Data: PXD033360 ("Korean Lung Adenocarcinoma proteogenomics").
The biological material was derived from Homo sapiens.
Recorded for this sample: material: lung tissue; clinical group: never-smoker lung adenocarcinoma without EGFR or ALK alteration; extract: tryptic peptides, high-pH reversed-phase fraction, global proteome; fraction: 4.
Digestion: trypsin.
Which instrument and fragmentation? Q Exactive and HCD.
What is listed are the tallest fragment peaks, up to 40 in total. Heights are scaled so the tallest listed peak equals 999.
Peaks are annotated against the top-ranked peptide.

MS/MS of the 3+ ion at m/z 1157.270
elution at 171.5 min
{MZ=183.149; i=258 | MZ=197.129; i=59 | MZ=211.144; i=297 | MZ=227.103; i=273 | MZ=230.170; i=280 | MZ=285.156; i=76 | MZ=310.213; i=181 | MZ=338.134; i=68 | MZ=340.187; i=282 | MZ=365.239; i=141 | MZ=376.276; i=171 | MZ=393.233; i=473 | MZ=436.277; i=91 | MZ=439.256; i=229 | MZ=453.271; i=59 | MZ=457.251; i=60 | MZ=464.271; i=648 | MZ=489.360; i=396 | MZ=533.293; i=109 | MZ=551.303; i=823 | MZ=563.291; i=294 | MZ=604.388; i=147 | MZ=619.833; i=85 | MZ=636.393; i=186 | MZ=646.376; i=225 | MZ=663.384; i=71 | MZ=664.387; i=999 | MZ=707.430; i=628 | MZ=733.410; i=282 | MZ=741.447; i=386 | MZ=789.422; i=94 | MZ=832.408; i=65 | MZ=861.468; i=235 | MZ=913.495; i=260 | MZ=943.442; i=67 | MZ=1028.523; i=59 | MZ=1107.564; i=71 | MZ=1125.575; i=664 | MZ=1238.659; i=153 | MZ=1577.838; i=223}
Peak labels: {"y1 +K[TMT6plex]": 376.276, "y2 +L": 489.360, "y3 +D": 604.388, "y4 +H": 741.447, "y6 +GD": 913.495, "y6 2+": 457.251, "y7 +D": 1028.523, "y8 +P": 1125.575, "y8 2+": 563.291, "y9 +L": 1238.659, "y9 2+": 619.833, "y12 +PEI": 1577.838, "y12 2+": 789.422, "b1 +[TMT6plex]-Y": 393.233, "b2 +A": 464.271, "b3 +S": 551.303, "b4 +I": 664.387, "b6 +C[Trioxidation]Q": 943.442, "y8-H2O": 1107.564, "b3-H2O": 533.293, "b4-H2O": 646.376, "a1": 365.239, "a2": 436.277, "a4": 636.393, "int(PI-CO)": 183.149, "int(VP)": 197.129, "int(PI)": 211.144, "int(EP)": 227.103, "int(NGI)": 285.156, "int(IVP)": 310.213, "int(PEI)": 340.187, "int(PIVE)": 439.256, "int(PEIL)": 453.271, "whole tag": 230.170}
Ranking:
1) [TMT6plex]-YASIC[Trioxidation]QQNGIVPIVEPEILPDGDHDLK[TMT6plex] - 0.85
2) none of these - 0.15
Modifications: a TMT 6/10/11-plex tag on the N-terminus, trioxidation on C5 and a TMT 6/10/11-plex tag on K27 | Explained intensity: 87% | Backbone bonds with an ion: 14 of 26 | Order not shown by the fragments: C5-Q6, Q7-E15, P16-I18, G22-D23